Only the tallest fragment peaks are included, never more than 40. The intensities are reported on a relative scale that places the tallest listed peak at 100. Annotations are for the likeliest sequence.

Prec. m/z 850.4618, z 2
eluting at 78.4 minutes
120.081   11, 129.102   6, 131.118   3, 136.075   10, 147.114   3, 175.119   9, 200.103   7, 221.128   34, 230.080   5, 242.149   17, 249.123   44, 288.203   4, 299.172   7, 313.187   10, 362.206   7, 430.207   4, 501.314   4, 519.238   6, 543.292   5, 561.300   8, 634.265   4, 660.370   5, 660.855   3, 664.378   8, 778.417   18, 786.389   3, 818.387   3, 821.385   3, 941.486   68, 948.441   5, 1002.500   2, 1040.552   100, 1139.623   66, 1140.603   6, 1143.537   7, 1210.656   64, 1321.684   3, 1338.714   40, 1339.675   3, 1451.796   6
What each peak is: imm. F (120.081), imm. Y (136.075), y1+ (175.119), internal QA (200.103), a2+ (221.128), internal IQ (242.149), b2+ (249.123), y2+ (288.203), internal QAV (299.172), internal IQA (313.187), b3+ (362.206), y4+ (501.314), b5-H2O+ (543.292), b5+ (561.300), b6+ (660.370), y5+ (664.378), y6+ (778.417), y7+ (941.486), y8+ (1040.552), y9+ (1139.623), y10+ (1210.656), y11-NH3+ (1321.684), y11+ (1338.714), y12+ (1451.796)
Matches:
1. TFIQAVVYNYNVLR	99%
Mods: none
Calculated monoisotopic mass: 1698.9093 Da
Precursor mass error: -0.2 ppm
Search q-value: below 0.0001
Protein's organism: Sordaria macrospora
Residues whose order the peaks leave open: T1-F2, N11-V12

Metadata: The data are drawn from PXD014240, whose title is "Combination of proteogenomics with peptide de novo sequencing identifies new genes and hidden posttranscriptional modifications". The sample material stems from Sordaria macrospora. Proteolytic enzyme: trypsin.